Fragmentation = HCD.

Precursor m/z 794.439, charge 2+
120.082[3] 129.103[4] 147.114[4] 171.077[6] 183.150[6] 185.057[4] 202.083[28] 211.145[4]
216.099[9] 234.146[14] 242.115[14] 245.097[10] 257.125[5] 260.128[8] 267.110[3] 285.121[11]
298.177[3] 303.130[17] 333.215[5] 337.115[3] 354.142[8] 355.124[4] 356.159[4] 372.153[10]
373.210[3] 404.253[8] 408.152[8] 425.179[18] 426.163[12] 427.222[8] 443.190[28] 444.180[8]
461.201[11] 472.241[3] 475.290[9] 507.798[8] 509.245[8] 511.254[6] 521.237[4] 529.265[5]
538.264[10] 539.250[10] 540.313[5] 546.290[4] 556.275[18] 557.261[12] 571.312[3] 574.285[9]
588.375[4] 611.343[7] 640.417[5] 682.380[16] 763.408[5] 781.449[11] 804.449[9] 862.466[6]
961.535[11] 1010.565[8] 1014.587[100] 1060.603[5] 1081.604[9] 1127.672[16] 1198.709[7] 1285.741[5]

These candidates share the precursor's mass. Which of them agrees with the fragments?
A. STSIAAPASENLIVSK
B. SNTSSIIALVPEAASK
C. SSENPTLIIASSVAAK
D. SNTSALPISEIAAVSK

Pick D, SNTSALPISEIAAVSK. How many b and y ions does each candidate match? 3 for A, 6 for B, 2 for C and 16 for D.

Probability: 0.99
Peak assignments:
y1-H2O	129.103
y1	147.114
int. LP-CO	183.150
b2-NH3	185.057
b2	202.083
int. LP	211.145
int. NT	216.099
y2	234.146
b3-H2O	285.121
int. PIS	298.177
b3	303.130
y3	333.215
b4-H2O	372.153
int. TSAL	373.210
y4	404.253
int. PISE	427.222
b5-H2O	443.190
b5-NH3	444.180
b5	461.201
y5	475.290
y10(2+)	507.798
a6	546.290
b6-H2O	556.275
b6-NH3	557.261
b6	574.285
y6	588.375
int. PISEIA	611.343
y8	804.449
y10	1014.587
y11	1127.672
y12	1198.709
y13	1285.741